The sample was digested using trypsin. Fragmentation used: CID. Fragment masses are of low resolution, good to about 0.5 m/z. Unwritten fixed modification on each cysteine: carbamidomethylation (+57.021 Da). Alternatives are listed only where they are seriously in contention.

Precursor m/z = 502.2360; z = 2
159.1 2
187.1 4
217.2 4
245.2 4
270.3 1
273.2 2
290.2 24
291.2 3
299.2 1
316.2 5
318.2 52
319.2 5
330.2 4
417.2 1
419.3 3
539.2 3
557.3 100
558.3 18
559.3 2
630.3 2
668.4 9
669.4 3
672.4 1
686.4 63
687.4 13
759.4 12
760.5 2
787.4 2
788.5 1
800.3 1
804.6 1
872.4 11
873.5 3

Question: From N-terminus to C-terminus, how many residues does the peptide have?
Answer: Peptide length = 9 residues.

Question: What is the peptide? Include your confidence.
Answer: MWEPGAQGK, probability 99%

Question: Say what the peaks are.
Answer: 557.3 = y6 | 686.4 = y7 | 318.2 = b2 | 290.2 = a2 | 558.3 = y6 iso1 | 687.4 = y7 iso1 | 872.4 = y8 | 668.4 = y7-H2O | 187.1 = y2-NH3 | 873.5 = y8 iso1 | 419.3 = a3 | 539.2 = y6-H2O | 159.1 = imm W | 800.3 = b7 | 672.4 = b6

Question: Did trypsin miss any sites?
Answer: Zero.

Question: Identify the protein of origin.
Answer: Phosphate-binding protein (pstS, Q6MMH3, Bdellovibrio bacteriovorus), residues 129 to 137.